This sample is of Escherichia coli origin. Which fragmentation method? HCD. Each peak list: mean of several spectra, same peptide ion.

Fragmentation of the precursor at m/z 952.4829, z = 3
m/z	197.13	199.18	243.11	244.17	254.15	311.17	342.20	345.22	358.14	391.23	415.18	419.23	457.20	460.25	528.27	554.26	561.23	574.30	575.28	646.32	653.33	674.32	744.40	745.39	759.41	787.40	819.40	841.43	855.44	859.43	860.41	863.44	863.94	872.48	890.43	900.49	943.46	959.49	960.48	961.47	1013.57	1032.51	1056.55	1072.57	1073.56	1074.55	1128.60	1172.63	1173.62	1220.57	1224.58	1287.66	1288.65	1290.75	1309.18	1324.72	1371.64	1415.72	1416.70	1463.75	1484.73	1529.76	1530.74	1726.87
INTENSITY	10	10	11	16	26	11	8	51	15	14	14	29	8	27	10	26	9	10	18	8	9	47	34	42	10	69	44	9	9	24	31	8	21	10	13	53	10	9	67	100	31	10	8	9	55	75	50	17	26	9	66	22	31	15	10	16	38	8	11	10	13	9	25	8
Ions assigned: 345.22 y3 | 460.25 y4 | 575.28 y5 | 745.39 y7 | 860.41 y8 | 961.47 y9 | 1074.55 y10 | 1173.62 y11 | 1288.65 y12 | 1416.70 y13 | 561.23 b5 | 674.32 b6 | 787.40 b7 | 900.49 b8 | 1013.57 b9 | 1128.60 b10 | 1324.72 b12 | 943.46 y9-H2O | 1056.55 y10-H2O | 646.32 a6 | 759.41 a7 | 197.13 internal PV | 342.20 internal ILD | 415.18 internal DDAI
Peptide call: MKDDAIIILDPVN[Deamidated]QDVITDGLN[Deamidated]N[Deamidated]GIR, 0.99
Modifications: deamidation on N13, deamidation on N22 and deamidation on N23
Elemental formula: C122H203N31O45S
Theoretical neutral mass: 2854.4270 Da
From protein: Aspartate-semialdehyde dehydrogenase (asd, P0A9Q9)